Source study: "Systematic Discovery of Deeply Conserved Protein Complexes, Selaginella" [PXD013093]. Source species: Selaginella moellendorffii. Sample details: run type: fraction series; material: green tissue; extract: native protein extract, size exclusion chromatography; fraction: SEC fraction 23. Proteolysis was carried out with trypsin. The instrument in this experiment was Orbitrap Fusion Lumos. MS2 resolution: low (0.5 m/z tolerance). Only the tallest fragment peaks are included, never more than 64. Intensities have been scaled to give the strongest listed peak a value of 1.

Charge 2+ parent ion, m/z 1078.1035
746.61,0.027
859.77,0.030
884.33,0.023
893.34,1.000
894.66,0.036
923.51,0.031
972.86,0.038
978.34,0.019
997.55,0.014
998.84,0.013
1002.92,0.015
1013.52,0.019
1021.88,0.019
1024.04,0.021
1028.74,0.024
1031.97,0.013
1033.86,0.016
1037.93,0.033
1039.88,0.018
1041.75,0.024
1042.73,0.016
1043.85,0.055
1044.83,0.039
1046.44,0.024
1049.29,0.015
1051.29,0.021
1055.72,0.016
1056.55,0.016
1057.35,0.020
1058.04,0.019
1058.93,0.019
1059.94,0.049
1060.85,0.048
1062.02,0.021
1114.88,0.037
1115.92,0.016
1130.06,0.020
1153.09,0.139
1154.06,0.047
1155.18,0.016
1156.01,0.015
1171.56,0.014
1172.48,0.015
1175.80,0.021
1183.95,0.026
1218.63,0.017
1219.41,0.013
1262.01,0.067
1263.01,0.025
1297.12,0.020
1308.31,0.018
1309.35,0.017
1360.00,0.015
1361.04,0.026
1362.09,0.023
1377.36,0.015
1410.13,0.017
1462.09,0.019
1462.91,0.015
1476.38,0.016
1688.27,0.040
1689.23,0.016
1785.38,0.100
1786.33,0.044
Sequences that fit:
1. LSGLPPETVFAALLNDSLVAK [99%]
Mods: none | Calculated monoisotopic mass: 2154.1936 Da | Bonds covered: 9 of 20 | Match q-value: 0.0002 | Measured neutral mass: 2154.192 Da
Interpreted peaks: y7 at 746.61, y8 at 859.77, y17-H2O(2+) at 884.33, y17(2+) at 893.34, b9 at 894.66, y9 at 972.86, b10 at 1041.75, b10+i at 1042.73, y10 at 1043.85, y10+i at 1044.83, y11 at 1114.88, y11+i at 1115.92, b12 at 1183.95, y12 at 1262.01, y12+i at 1263.01, y13 at 1361.04, y13+i at 1362.09, y16 at 1688.27, y16+i at 1689.23, y17 at 1785.38, y17+i at 1786.33